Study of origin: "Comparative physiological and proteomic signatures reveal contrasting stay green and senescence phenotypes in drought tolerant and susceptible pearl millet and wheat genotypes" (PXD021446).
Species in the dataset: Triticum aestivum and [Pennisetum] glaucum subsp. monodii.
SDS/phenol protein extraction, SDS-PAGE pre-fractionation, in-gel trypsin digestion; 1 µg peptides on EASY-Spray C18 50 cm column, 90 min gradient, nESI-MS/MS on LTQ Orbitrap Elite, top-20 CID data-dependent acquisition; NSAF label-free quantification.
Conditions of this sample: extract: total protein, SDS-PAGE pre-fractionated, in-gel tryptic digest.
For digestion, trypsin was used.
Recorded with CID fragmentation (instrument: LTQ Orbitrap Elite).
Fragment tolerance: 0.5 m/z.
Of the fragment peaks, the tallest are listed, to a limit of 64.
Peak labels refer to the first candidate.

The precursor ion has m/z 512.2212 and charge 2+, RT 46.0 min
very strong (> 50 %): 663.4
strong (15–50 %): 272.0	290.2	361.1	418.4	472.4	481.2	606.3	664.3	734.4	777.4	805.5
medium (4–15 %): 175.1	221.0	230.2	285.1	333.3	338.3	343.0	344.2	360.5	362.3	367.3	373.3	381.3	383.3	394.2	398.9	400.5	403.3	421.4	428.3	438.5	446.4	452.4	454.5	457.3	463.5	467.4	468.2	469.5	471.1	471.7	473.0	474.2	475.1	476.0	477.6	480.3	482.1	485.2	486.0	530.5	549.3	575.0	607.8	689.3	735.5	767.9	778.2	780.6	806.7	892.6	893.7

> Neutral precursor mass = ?
(m/z − 1.00728) × 2 = 1022.428 Da.

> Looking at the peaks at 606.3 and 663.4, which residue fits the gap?
With a residue mass of 57.0, glycine (G) matches the gap of 57.1.

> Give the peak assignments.
175.1 y1, 290.2 y2 or b3, 333.3 a4, 344.2 b4-NH3, 361.1 b4, 403.3 y9++ or y3-H2O, 421.4 y3, 457.3 b6-H2O, 549.3 y5, 606.3 y6, 663.4 y7, 664.3 y7 isotope, 734.4 y8, 735.5 y8 isotope, 805.5 y9

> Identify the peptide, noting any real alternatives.
MSAAGGGAMDR (0.99)

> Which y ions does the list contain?
y1, y3, y5, y6, y7, y8 and y9.